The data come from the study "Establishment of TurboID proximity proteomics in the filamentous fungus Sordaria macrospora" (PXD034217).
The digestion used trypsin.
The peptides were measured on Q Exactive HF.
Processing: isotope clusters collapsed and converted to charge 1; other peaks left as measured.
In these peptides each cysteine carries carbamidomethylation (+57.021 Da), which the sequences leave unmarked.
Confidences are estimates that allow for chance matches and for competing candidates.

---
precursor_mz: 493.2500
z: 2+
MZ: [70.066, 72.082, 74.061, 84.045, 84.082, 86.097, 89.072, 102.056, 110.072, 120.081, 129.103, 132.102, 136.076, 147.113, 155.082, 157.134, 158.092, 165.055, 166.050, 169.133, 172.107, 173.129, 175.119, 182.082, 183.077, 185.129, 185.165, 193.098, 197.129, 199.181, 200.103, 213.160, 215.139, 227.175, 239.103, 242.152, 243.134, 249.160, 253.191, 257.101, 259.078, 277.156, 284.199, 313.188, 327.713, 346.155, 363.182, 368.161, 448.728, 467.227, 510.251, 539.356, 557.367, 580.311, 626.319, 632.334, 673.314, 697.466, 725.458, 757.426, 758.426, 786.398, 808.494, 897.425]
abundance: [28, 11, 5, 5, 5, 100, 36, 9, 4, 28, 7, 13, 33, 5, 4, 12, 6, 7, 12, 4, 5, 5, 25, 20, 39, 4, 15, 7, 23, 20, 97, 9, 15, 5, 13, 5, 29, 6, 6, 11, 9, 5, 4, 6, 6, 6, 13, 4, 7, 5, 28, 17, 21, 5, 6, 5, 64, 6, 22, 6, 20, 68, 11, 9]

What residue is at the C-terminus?
R (arginine).

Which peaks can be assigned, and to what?
84.045  immonium Q-NH3
86.097  immonium L/I
120.081  immonium F
136.076  immonium Y
158.092  y1-NH3
172.107  a2
175.119  y1
183.077  b2-NH3
200.103  b2
242.152  QI internal
249.160  IY-CO internal
277.156  IY internal
313.188  b3
346.155  y3-NH3
363.182  y3
368.161  YFG internal
510.251  y4
673.314  y5
786.398  y6
897.425  y7-NH3

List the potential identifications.
AQIYFGMR
Estimated confidence: confident
Alternatives: none found

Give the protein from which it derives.
STI1 domain-containing protein (SMACR_01394, A0A8S8ZUE7), residues 459 to 466.

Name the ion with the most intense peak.
The peak at m/z 86.097 is immonium L/I: the immonium ion of leucine or isoleucine.